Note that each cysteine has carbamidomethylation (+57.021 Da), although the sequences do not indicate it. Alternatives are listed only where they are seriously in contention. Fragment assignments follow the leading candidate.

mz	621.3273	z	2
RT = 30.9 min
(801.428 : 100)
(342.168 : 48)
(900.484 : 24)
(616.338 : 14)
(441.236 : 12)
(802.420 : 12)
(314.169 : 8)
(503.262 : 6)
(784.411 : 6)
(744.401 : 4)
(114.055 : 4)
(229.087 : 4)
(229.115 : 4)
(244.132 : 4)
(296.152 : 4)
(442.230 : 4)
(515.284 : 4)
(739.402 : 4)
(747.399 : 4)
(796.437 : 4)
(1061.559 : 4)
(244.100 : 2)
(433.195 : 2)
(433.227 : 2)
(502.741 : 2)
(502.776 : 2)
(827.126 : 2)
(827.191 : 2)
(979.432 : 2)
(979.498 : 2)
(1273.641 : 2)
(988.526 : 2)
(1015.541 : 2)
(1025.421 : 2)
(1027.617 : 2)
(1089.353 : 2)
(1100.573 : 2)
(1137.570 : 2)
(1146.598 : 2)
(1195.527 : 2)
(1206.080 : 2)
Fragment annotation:
- 114.055: b1
- 314.169: a3
- 342.168: b3
- 441.236: b4
- 442.230: y8-NH3++
- 503.262: y4
- 616.338: y5
- 739.402: b7
- 744.401: y6
- 801.428: y7
- 900.484: y8
Proposed sequence: (ac)-ADIVGQLEQAR [99%]
PTMs: acetylation on the N-terminus
Bond coverage: 6 of 10
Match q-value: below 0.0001
Neutral mass: 1240.640 Da
Residues whose order the peaks leave open: D2-I3, E8-R11

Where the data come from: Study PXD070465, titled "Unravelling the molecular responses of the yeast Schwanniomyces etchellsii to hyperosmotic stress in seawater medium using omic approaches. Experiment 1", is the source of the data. Sample details: organism: Schwanniomyces etchellsii; strain: CECT 11406; material: yeast cells. The digestion used trypsin. Instrument used: TripleTOF 6600+.